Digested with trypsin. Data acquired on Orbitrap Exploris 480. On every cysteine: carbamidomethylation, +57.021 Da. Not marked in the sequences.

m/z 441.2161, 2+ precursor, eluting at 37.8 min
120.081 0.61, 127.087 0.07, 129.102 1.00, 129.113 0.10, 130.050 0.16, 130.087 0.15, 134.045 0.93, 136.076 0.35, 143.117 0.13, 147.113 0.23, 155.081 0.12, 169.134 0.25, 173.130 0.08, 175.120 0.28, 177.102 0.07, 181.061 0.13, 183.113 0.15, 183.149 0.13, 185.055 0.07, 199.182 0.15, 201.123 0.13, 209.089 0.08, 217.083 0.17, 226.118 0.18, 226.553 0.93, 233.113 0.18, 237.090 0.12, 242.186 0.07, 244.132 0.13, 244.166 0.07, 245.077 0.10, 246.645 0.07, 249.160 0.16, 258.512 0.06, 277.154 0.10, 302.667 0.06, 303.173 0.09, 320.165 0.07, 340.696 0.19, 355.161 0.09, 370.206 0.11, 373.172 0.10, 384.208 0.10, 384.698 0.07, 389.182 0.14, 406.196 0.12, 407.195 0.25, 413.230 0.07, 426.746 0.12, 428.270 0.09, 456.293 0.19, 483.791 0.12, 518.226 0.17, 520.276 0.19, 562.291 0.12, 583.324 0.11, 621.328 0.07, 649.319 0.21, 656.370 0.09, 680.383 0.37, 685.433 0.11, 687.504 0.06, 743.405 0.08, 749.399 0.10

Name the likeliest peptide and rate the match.
1) DKYIEVD (probable, 95%)

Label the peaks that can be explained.
134.045 (y1), 233.113 (y2), 244.132 (b2), 407.195 (b3), 520.276 (b4), 649.319 (b5), 226.118 (b2-H2O), 389.182 (b3-H2O), 621.328 (a5), 406.196 (int(YIE)), 136.076 (imm. Y)

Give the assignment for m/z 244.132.
At m/z 244.132 the ion is b2, which denotes the first 2 residues (DK), charge 1+.

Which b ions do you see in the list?
b2, b3, b4 and b5.

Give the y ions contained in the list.
y1 and y2.